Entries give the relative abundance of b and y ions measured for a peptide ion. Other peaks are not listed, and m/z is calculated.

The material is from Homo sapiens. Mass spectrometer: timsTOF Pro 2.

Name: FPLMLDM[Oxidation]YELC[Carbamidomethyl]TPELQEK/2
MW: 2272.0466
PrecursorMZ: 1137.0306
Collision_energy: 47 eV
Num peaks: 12
358.213 24 b3
404.214 28 y3
602.337 35 b5
717.364 49 b6
743.393 73 y6
844.441 100 y7
1004.472 13 y8
1156.505 32 b9
1409.662 44 y11
1530.668 13 b12
1556.697 48 y12
1627.720 13 b13

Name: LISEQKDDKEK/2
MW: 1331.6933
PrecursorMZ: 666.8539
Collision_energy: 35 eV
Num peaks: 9
404.250 64 y3
519.277 100 y4
634.304 28 y5
762.399 31 y6
890.458 36 y7
929.457 28 b8
1057.552 69 b9
1106.532 81 y9
1186.595 28 b10

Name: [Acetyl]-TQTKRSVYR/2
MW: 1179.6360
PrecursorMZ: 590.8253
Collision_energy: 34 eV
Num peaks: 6
272.124 51 b2
373.172 63 b3
524.283 51 y4
680.384 95 y5
808.479 100 y6
909.526 81 y7

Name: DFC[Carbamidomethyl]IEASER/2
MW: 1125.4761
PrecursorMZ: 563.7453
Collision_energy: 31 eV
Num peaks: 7
304.162 38 y2
391.194 27 y3
423.133 44 b3
462.231 24 y4
591.273 100 y5
704.357 66 y6
864.388 43 y7